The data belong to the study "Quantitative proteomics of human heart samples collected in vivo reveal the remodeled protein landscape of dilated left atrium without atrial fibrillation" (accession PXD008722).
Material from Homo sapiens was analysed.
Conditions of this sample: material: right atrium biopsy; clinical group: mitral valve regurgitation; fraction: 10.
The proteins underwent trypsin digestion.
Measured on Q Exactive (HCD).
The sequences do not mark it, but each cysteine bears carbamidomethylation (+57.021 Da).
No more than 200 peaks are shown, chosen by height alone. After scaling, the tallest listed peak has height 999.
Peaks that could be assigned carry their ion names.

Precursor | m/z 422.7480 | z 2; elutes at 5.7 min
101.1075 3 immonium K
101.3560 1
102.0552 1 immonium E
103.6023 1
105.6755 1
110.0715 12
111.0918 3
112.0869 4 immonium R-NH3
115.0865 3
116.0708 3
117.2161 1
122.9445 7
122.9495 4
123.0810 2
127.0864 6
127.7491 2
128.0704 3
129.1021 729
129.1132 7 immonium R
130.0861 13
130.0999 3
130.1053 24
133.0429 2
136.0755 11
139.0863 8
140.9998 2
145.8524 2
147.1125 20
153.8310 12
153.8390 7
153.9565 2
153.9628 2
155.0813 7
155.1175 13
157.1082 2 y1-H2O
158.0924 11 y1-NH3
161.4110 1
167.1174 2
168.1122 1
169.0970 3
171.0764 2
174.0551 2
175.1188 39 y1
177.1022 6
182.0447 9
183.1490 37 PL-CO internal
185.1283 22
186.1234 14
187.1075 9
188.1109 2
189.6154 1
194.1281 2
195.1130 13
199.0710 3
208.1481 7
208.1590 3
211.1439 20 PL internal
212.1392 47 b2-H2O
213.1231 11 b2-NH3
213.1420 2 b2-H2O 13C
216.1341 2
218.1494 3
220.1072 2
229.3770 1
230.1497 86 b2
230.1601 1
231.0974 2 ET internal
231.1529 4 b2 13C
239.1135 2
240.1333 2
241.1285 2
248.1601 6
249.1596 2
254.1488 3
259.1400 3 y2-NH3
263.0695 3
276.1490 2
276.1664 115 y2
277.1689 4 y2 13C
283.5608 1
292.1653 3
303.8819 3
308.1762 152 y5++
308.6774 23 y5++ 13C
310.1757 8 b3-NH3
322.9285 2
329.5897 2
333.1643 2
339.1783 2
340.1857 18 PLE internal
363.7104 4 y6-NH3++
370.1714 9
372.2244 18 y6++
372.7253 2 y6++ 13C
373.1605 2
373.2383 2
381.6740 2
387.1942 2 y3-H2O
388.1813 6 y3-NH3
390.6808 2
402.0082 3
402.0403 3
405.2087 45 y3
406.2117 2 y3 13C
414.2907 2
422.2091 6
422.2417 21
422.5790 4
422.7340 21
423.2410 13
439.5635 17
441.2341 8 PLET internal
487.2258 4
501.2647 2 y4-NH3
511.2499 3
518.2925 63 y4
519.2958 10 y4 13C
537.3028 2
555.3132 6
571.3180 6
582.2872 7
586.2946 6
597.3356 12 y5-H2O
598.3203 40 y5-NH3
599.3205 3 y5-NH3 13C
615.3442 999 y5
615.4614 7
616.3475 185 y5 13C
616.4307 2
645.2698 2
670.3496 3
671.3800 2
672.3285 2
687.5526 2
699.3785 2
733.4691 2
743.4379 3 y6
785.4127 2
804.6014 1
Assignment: TKPLETR, 0.99
Mods: none
Elemental formula: C36H65N11O12
Calculated monoisotopic mass: 843.4814 Da
Error: +0.0 ppm
Intensity explained: 62%
Cleavages seen: 6 of 6
Stretches of unproven order: none